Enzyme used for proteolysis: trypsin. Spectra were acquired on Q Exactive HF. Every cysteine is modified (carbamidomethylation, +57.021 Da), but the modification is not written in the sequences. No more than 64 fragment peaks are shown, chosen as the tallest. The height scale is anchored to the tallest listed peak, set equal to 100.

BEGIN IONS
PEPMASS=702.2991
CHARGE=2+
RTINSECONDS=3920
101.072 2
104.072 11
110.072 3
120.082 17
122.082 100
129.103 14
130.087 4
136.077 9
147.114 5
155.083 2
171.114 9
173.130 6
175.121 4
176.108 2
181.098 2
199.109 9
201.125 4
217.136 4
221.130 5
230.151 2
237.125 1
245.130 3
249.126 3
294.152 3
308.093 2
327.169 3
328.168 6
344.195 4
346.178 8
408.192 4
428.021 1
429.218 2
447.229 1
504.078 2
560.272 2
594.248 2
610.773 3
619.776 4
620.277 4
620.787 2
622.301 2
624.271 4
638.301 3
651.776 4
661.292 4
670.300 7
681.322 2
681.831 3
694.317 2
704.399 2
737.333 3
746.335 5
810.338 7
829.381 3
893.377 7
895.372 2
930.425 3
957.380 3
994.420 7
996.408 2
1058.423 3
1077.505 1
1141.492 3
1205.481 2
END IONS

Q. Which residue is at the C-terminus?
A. Lysine, written K.

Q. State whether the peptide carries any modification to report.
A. Yes, the peptide has oxidation on M5 and oxidation on M11.

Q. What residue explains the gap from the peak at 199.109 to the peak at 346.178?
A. Gap: 147.069 | Match: phenylalanine (F) | Residue mass: 147.068

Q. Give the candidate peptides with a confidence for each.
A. {"TPFTM(ox)GETDNM(ox)K": 0.99}

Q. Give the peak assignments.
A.
120.082 imm F
129.103 y(1)-H2O
171.114 a(2)
199.109 b(2)
346.178 b(3)
994.420 y(9)-CH4SO
810.338 y(7)
893.377 y(8)-CH4SO
670.300 precursor-CH4SO^2
328.168 b(3)-H2O
147.114 y(1)
746.335 y(7)-CH4SO
651.776 y(11)^2
408.192 y(3)
130.087 y(1)-NH3
620.277 y(11)-CH4SO^2 isotope
619.776 y(11)-CH4SO^2
624.271 y(5)
344.195 y(3)-CH4SO
1058.423 y(9)
957.380 y(8)
1141.492 y(10)-CH4SO
294.152 y(2)
996.408 b(9)
1205.481 y(10)
560.272 y(5)-CH4SO
429.218 b(4)-H2O
181.098 b(2)-H2O
230.151 y(2)-CH4SO
594.248 y(10)-H2O^2
447.229 b(4)